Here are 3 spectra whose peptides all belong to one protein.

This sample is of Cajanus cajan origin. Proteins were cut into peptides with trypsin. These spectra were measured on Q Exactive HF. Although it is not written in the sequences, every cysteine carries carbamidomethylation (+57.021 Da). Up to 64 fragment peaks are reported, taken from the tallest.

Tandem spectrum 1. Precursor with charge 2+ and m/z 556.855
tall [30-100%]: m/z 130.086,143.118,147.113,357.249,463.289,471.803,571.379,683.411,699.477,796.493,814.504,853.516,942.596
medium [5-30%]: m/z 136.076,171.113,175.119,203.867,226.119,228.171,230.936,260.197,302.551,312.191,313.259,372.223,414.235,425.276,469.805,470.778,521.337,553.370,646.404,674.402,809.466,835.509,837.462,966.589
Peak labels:
  143.12 a2
  814.50 y7
  942.60 y8
  571.38 y5
  147.11 y1
  796.49 y7-18
  471.80 y8(2+)
  130.09 y1-17
  463.29 y8-17(2+)
  699.48 y6
  853.52 b8
  553.37 y5-18
  260.20 y2
  414.24 b4
  312.19 int PTL
  372.22 int KDK
  521.34 y9(2+)
  966.59 b9
  425.28 int PTLI
  835.51 b8-18
  228.17 int VK
  171.11 b2
Ranking: {"AVKDKPTLIK": "99%"}

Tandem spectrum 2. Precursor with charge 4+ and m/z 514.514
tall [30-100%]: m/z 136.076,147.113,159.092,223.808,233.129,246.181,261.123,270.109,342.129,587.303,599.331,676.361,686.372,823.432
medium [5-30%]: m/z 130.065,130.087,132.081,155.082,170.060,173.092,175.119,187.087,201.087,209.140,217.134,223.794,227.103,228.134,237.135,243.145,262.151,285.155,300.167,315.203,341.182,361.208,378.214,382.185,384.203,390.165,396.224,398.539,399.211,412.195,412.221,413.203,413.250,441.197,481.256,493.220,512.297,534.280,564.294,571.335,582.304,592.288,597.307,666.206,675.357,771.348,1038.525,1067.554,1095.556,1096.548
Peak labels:
  159.09 Imm-W
  587.30 y5
  246.18 y2
  136.08 Imm-Y
  599.33 b5
  233.13 int PY-28
  823.43 y7
  147.11 y1
  342.13 int PED
  261.12 int PY
  686.37 y6
  382.19 int PFH
  441.20 int VPED
  130.09 y1-17
  413.25 b4
  390.17 int PYE
  481.26 int PFHV
  1067.55 y9
  582.30 b5-17
  534.28 y9(2+)
  228.13 int NL
  361.21 y3
  771.35 int PYEPFH
  227.10 int EP
  571.34 a5
  209.14 int HV-28
  237.14 int HV
  300.17 b5(2+)
  396.22 b4-17
  243.15 b2
  412.22 y7(2+)
  384.20 int FHV
  285.16 int NLG
Ranking: {"KNLGWPYEPFHVPEDVK": "99%"}

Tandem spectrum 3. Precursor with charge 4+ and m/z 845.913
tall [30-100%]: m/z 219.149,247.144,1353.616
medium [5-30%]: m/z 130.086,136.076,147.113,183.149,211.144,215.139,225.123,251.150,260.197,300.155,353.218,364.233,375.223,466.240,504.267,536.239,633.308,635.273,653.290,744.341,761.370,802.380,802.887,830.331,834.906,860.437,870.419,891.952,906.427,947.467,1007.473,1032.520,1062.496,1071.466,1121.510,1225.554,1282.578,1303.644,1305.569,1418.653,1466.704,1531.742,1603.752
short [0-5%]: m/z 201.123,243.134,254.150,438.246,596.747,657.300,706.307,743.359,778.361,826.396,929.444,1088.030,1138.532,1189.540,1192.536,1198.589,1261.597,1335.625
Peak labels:
  219.15 a2
  1353.62 y12
  247.14 b2
  1282.58 y11
  1466.70 y13
  260.20 y2
  136.08 Imm-Y
  1062.50 y9
  761.37 y6
  947.47 y8
  1603.75 y14
  504.27 y4
  744.34 y6-17
  633.31 y5
  147.11 y1
  251.15 int LH
  802.89 y14(2+)+i
  802.38 y14(2+)
  860.44 y7
  1225.55 y10
  130.09 y1-17
  375.22 y3
  364.23 int LLH
  1032.52 y18(2+)
  201.12 int LS
  1335.63 y12-18
  1189.54 b11
  743.36 y6-18
  1088.03 y19-17(2+)
Ranking: {"FVLSAGHGCM[Oxidation]LQYALLHLAGYDSVQEEDLK": "99%"}

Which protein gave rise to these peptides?
transketolase (KK1_031309, A0A151RWZ7).

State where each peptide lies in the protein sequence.
FVLSAGHGCMLQYALLHLAGYDSVQEEDLK (141-170), AVKDKPTLIK (316-325), KNLGWPYEPFHVPEDVK (358-374).

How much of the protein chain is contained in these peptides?
The coverage comes to 57 of 745 residues, or 8%.